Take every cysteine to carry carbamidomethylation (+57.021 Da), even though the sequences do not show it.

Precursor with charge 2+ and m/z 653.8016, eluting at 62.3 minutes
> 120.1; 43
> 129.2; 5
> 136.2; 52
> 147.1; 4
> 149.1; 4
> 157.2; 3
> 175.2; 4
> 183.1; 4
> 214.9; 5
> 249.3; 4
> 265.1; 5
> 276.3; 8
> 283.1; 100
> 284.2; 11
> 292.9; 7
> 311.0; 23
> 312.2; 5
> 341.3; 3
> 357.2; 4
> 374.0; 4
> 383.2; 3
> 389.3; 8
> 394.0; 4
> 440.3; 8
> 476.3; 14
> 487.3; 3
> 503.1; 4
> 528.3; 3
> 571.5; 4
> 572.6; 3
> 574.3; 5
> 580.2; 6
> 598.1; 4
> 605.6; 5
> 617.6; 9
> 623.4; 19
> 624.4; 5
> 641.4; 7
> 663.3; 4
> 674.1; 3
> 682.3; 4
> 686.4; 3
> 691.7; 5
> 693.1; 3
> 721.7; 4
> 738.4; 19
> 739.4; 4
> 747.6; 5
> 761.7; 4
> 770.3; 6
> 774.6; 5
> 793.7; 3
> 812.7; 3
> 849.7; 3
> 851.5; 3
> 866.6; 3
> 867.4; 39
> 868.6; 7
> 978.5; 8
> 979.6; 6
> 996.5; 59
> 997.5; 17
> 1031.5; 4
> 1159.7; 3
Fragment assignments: immonium Y 136.2; y1-18 157.2; y1 175.2; y2 276.3; a2 283.1; b2 311.0; y3 389.3; b3 440.3; y4 476.3; y5 623.4; y5 iso1 624.4; y6 738.4; y6 iso1 739.4; y7 867.4; y7 iso1 868.6; y8-18 978.5; y8 996.5; y8 iso1 997.5; b8 1031.5; y9 1159.7
Peptide matches:
  FYEEDFSLTR [confident]
Modifications: none
Calculated monoisotopic mass: 1305.5877 Da
Mass error: +0.7 ppm
Intensity explained: 63%
Cleavages seen: 9 of 9
Precursor neutral mass: 1305.589 Da

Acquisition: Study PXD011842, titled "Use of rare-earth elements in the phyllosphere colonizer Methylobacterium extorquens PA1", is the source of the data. Source species: Methylorubrum extorquens PA1. The sample: strain: PA1; material: bacterial cells. The digest was prepared with trypsin. Recorded with HCD fragmentation (instrument: Orbitrap Fusion). The fragment scans are low resolution (about ±0.5 m/z).